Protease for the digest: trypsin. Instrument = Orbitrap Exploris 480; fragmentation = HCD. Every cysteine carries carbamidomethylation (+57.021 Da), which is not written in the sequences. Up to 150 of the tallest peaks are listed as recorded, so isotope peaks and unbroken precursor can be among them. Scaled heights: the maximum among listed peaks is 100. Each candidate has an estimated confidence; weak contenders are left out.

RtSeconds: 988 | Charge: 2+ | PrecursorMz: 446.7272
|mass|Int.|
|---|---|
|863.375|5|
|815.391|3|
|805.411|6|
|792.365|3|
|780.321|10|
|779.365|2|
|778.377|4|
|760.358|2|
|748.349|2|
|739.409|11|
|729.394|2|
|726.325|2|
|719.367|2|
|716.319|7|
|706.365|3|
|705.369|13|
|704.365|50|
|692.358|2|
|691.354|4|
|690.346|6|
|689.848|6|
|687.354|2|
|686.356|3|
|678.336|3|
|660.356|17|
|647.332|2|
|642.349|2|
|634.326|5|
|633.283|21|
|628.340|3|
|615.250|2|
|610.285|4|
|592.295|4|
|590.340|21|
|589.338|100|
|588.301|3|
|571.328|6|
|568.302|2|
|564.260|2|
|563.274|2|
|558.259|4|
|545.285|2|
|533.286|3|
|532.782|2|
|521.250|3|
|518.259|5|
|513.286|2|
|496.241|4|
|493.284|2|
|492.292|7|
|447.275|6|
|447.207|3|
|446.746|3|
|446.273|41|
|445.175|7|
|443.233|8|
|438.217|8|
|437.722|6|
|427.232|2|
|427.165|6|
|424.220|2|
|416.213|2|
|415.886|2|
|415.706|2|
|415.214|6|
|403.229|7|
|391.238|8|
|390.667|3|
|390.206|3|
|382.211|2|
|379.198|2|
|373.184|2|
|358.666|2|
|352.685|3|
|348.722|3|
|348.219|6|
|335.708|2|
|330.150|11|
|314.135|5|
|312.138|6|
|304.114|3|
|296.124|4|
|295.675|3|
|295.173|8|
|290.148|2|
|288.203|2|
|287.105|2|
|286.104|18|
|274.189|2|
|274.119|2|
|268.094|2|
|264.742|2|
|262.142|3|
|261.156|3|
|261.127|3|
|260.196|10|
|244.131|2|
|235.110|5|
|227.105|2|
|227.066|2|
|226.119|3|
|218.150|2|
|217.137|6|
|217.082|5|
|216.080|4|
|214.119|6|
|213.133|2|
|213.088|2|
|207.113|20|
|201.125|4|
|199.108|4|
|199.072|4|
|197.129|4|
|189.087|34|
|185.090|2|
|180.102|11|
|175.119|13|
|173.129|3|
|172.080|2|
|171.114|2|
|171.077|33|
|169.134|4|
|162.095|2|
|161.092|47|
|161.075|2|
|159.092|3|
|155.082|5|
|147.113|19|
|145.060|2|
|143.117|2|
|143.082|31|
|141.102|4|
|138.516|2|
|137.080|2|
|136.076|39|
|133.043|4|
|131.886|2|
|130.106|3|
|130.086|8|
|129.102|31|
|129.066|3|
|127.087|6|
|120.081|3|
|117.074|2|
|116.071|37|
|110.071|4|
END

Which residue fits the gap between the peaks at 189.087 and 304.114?
A gap of 115.027 fits aspartate (D), residue mass 115.027.

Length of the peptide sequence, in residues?
Length: 8 residues.

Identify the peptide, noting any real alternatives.
1. STDPTMIK	99%

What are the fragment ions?
y1 = 147.113, y2 = 260.196, y3 = 391.238, y4 = 492.292, y5 = 589.338, y5^2 = 295.173, y6 = 704.365, y6^2 = 352.685, y7 = 805.411, b2 = 189.087, b3 = 304.114, y1-H2O = 129.102, y1-NH3 = 130.086, y5-H2O = 571.328, y6-H2O = 686.356, b2-H2O = 171.077, b3-H2O = 286.104, b6-H2O = 615.250, a2 = 161.092, precursor-H2O^2 = 437.722, precursor-NH3^2 = 438.217, internal PT-CO = 171.114, internal DP-CO = 185.090, internal TD-H2O = 199.072, internal PT = 199.108, internal DP = 213.088, internal TD = 217.082, internal TDP-H2O = 296.124, internal PTM-H2O = 312.138, internal TDP = 314.135, internal PTM = 330.150, internal PTMI = 443.233, internal DPTM = 445.175, y1-H2O+i = 130.106, a2+i = 162.095, b2-H2O+i = 172.080, b3-H2O+i = 287.105, y5^2+i = 295.675, y5+i = 590.340, y6-H2O+i = 687.354, y6+i = 705.369

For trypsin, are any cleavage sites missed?
Zero missed sites.

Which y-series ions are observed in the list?
y1, y2, y3, y4, y5, y6 and y7.

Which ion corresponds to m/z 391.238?
Peak at m/z 391.238, assigned y3: the last 3 residues (MIK), charge 1+.

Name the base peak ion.
The peak at m/z 589.338 is y5: the last 5 residues (PTMIK), charge 1+.